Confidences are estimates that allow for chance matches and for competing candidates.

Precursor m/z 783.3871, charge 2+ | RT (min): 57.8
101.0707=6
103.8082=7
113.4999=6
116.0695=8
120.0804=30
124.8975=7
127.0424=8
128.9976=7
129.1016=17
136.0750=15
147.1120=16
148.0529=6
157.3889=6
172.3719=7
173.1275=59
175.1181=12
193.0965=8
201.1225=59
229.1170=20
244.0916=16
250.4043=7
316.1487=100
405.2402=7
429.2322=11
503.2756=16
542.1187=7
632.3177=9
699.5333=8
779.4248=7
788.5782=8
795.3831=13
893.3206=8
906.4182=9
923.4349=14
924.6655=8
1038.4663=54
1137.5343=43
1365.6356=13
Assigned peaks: Q immonium (101.0707), y1-H2O+ (129.1016), Y immonium (136.0750), y1+ (147.1120), a2+ (173.1275), b2+ (201.1225), LD internal (229.1170), DQ internal (244.0916), b3+ (316.1487), b4+ (429.2322), y4+ (503.2756), y5+ (632.3177), y6+ (795.3831), y7-NH3+ (906.4182), y7+ (923.4349), y8+ (1038.4663), y9+ (1137.5343), y11+ (1365.6356)
Best candidate: SLDIVDQYENLEK - secure
PTMs: none
Molecular formula: C68H108N16O26
Theoretical neutral mass: 1564.7621 Da
Error: -1.5 ppm
Matched intensity: 74%
Bond coverage: 9 of 12
Observed mass: 1564.760 Da
Termini: one end was not made by the enzyme
Order not shown by the fragments: S1-L2, N10-E12

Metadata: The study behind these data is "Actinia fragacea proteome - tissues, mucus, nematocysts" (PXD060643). Organism: Actinia fragacea. Conditions of this sample: extract: SDT buffer protein extract, trypsin digest. Enzymatic digestion was performed using trypsin. Note that the instrument was Q Exactive HF.